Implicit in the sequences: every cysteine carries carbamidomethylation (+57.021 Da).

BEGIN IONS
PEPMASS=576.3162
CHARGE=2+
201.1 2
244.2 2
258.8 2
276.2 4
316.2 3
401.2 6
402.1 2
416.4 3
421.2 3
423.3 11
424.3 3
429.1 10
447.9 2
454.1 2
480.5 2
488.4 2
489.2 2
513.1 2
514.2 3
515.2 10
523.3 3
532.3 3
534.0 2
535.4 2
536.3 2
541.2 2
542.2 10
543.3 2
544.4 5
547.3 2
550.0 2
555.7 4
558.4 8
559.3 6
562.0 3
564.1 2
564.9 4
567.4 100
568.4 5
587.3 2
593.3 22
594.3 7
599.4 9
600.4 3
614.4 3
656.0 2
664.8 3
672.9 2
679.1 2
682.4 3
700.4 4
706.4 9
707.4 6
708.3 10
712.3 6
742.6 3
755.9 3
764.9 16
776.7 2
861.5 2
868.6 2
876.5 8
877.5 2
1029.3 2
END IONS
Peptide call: QM[Oxidation]GLLGLFTR
How sure: high
Mods: oxidation on M2
Monoisotopic mass: 1150.6169 Da
Error: +0.9 ppm
Explained intensity: 50%
Cleavages seen: 3 of 9
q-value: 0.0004
From protein: Uncharacterized protein (KP509_26G063400, A0A8T2RP52)
Precursor neutral mass: 1150.618 Da
Residues whose order the peaks leave open: Q1-L4, G6-L7, F8-R10
Interpreted peaks:
- 567.4: prec-H2O++
- 593.3: y5
- 423.3: y3
- 429.1: b4-NH3
- 542.2: b5-NH3
- 706.4: y6
- 599.4: b6-NH3
- 594.3: y5 iso1
- 316.2: b3-NH3
- 424.3: y3 iso1
- 600.4: b6-NH3 iso1
- 543.3: b5-NH3 iso1

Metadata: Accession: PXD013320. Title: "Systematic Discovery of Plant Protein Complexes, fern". The sample was taken from Ceratopteris richardii. The sample: run type: fraction series; material: frond extract; extract: native extract, size exclusion chromatography. enzyme=trypsin. The measurements were made on Orbitrap Fusion. Fragments were measured at unit resolution, so match them within 0.5 m/z.